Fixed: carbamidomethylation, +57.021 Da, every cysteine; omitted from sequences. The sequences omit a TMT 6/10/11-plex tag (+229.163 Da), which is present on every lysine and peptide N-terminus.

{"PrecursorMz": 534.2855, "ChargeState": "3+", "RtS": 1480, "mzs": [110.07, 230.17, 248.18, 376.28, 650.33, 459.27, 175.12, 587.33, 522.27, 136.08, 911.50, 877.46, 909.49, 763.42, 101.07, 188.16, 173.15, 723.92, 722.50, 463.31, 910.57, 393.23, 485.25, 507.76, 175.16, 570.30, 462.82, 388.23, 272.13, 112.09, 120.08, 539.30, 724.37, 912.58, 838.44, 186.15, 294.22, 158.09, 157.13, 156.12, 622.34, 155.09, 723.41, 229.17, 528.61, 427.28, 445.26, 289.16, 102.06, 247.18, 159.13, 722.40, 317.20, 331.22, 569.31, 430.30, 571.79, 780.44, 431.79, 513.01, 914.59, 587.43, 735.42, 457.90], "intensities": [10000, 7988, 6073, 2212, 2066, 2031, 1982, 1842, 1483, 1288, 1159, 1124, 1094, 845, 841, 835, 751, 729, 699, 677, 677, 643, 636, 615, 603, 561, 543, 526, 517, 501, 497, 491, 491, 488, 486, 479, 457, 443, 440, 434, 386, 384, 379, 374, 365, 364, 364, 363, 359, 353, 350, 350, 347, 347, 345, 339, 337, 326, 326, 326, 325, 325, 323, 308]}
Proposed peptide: YEQLNHQAVNR (0.99)
Modifications: only the fixed ones | Elemental formula: C66[13C]4H110N21[15N]O21 | Error: +1.6 ppm | Backbone bonds with an ion: 10 of 10 | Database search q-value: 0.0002 | Source protein: Utrophin (utrn, A0A669DXU1) | Protein's organism: Oreochromis niloticus | Observed mass: 1599.835 Da | Stretches of unproven order: none
Fragment annotation:
imm. Q	101.07
imm. E	102.06
imm. H	110.07
imm. R-NH3	112.09
imm. Y	136.08
y1-NH3+	158.09
y1+	175.12
cleaved tag	230.17
y2-NH3+	272.13
y2+	289.16
y3+	388.23
b1+	393.23
y4+	459.27
b6++	507.76
b2+	522.27
precursor-NH3+++	528.61
y5-NH3+	570.30
b7++	571.79
y5+	587.33
a3+	622.34
b3+	650.33
a4+	735.42
b4+	763.42
b5+	877.46

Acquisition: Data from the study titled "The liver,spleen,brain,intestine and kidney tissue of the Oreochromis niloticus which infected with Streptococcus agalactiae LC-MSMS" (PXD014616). organism=Oreochromis niloticus niloticus. The protein sample was treated with trypsin for digestion. MS2 spectra: HCD, acquired on Q Exactive.